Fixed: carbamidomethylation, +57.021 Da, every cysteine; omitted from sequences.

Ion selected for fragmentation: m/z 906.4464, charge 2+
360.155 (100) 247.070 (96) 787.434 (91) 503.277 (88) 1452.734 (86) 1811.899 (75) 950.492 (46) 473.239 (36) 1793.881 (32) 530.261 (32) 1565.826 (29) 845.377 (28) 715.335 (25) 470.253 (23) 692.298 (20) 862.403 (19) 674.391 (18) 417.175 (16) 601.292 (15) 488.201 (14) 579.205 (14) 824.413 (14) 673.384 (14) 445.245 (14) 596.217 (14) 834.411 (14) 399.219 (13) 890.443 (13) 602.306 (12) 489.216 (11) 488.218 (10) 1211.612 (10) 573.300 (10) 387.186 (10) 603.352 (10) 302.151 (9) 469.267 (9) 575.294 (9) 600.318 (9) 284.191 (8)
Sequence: MDILGANFYNAVDQIK
Conf.: 99%
Other contenders: -
Modifications: none; Elemental formula: C81H126N20O25S; Calculated monoisotopic mass: 1810.8924 Da; Mass error: -7.8 ppm; Intensity explained: 69%; Bond coverage: 10 of 15; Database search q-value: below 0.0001; Order not fixed by the main ion series: M1-D2, A11-V12, D13-K16
Annotated peaks: 503.277 [y4] | 673.384 [y6] | 787.434 [y7] | 950.492 [y8] | 1211.612 [y10] | 1452.734 [y13] | 1565.826 [y14] | 247.070 [b2] | 360.155 [b3] | 473.239 [b4] | 530.261 [b5] | 601.292 [b6] | 715.335 [b7] | 862.403 [b8] | 845.377 [b8-NH3] | 445.245 [a4] | 573.300 [a6] | 834.411 [a8] | 399.219 [int(DILG)]

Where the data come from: The peptides result from digestion with trypsin.